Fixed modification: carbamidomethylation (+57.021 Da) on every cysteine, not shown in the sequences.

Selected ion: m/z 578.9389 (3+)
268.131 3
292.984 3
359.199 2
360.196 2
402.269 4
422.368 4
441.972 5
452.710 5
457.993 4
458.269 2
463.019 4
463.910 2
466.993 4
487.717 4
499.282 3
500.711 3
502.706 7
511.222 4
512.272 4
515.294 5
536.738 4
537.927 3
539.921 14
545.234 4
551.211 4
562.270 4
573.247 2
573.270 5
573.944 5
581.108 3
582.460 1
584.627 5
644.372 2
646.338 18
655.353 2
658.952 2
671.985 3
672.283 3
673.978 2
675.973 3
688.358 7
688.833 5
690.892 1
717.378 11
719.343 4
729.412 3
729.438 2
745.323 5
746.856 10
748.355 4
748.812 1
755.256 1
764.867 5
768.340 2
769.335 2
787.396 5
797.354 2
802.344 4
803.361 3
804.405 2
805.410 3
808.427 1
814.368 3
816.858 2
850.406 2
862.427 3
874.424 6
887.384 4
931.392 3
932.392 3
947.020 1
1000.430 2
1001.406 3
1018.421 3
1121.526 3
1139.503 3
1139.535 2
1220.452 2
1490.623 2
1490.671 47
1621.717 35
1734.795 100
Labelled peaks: [(402.269, "y4"), (646.338, "y6"), (717.378, "y7"), (359.199, "y7++"), (804.405, "y8"), (1139.535, "y11"), (1490.671, "y14"), (1621.717, "y15"), (768.340, "b7"), (931.392, "b8"), (1018.421, "b9"), (545.234, "b10++"), (745.323, "b14++"), (499.282, "y5-H2O"), (787.396, "y8-NH3"), (1121.526, "y11-H2O"), (802.344, "y15-H2O++"), (1000.430, "b9-H2O"), (500.711, "b9-H2O++"), (573.270, "precursor-NH3+++"), (1734.795, "precursor"), (932.392, "b8 iso1")]
Top hit: LMDVHGDYSAEDVGVK
Chance of being right: 0.99
PTMs: none; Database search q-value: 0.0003; Precursor neutral mass: 1733.795 Da

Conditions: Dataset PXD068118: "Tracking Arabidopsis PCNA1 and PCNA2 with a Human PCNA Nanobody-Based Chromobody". Species: Arabidopsis thaliana. The enzyme used for digestion was trypsin. These spectra were measured on timsTOF Pro 2.